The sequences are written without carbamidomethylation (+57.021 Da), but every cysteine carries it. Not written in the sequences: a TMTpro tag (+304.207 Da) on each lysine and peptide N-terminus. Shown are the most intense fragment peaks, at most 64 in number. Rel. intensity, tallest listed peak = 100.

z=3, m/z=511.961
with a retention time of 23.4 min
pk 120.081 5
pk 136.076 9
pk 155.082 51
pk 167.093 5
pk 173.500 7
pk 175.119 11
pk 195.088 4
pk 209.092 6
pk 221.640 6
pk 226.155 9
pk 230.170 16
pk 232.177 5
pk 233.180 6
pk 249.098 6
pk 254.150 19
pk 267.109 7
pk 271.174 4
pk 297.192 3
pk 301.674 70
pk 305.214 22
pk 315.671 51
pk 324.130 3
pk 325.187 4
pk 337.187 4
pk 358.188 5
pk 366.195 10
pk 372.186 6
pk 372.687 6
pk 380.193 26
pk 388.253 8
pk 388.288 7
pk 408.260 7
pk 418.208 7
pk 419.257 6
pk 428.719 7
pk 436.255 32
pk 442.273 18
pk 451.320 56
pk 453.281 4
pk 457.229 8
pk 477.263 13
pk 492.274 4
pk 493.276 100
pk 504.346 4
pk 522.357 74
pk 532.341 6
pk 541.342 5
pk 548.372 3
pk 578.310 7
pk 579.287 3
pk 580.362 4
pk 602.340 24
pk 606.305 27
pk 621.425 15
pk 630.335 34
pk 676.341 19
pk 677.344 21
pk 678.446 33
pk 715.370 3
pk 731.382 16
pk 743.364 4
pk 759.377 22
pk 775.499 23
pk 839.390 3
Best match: MGHEPGVAK
Confidence: very strong
Next best: none
PTMs: only the fixed ones | Elemental formula: C55[13C]14H114N14[15N]4O18S | Monoisotopic mass: 1532.8630 Da | Intensity explained: 65% | Bonds covered: 8 of 8 | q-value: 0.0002
Explained peaks: b(2) 493.276; y(2) 522.357; y(1) 451.320; b(3)++ 315.671; int PG 155.082; b(3) 630.335; y(4) 678.446; b(1) 436.255; b(4)++ 380.193; a(3) 602.340; y(5) 775.499; whole tag 305.214; b(4) 759.377; int PGV 254.150; a(4) 731.382; y(3) 621.425; y(5)++ 388.253; b(6)++ 457.229; int HE 267.109; b(5)++ 428.719; a(1) 408.260; int HE-H2O 249.098; int GH-CO 167.093; int PGVA 325.187; int GH 195.088; y(2)-H2O 504.346; int GHE 324.130

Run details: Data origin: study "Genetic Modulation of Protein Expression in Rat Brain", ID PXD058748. Sample origin: Rattus norvegicus. Conditions of this sample: material: whole brain. enzyme=trypsin. Acquisition: HCD on Orbitrap Fusion.